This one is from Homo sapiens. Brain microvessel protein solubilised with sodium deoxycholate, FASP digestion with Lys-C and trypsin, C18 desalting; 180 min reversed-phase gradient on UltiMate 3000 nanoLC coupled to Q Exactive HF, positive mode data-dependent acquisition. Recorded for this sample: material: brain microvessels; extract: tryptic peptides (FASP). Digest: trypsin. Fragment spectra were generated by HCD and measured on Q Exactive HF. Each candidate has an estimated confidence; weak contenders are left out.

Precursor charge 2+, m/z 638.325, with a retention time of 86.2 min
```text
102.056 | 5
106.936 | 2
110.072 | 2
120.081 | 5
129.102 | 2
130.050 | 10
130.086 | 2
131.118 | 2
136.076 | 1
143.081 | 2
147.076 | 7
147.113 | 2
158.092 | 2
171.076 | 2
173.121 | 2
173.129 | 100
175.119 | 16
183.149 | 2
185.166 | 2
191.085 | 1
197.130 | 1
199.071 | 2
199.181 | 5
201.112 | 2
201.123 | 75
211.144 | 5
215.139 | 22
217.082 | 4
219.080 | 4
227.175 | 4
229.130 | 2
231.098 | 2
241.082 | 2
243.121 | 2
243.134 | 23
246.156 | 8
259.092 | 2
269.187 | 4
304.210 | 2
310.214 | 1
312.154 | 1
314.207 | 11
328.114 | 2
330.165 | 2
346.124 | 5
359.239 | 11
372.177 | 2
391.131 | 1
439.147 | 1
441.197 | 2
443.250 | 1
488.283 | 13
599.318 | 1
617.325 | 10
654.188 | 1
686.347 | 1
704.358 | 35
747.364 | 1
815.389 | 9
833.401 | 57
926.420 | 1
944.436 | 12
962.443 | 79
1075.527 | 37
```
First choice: SLIEESEELAR
Conf.: 0.99
Modifications: none
Molecular formula: C53H90N14O22
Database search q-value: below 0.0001
Protein: Laminin subunit alpha-1 (LAMA1, P25391)
Location: 1911-1921
Species: Homo sapiens
Measured neutral mass: 1274.635 Da
Fragment matches: y1 = 175.119; y2 = 246.156; y3 = 359.239; y4 = 488.283; y5 = 617.325; y6 = 704.358; y7 = 833.401; y8 = 962.443; y9 = 1075.527; b2 = 201.123; b3 = 314.207; b4 = 443.250; y1-NH3 = 158.092; y2-NH3 = 229.130; y5-H2O = 599.318; y6-H2O = 686.347; y7-H2O = 815.389; y8-H2O = 944.436; a2 = 173.129; ES-H2O internal = 199.071; LI-CO internal = 199.181; IE-CO internal = 215.139; ES internal = 217.082; LI internal = 227.175; EE-CO internal = 231.098; EE-H2O internal = 241.082; IE internal = 243.134; EE internal = 259.092; EES-H2O internal = 328.114; EES internal = 346.124; IEE internal = 372.177; imm. E = 102.056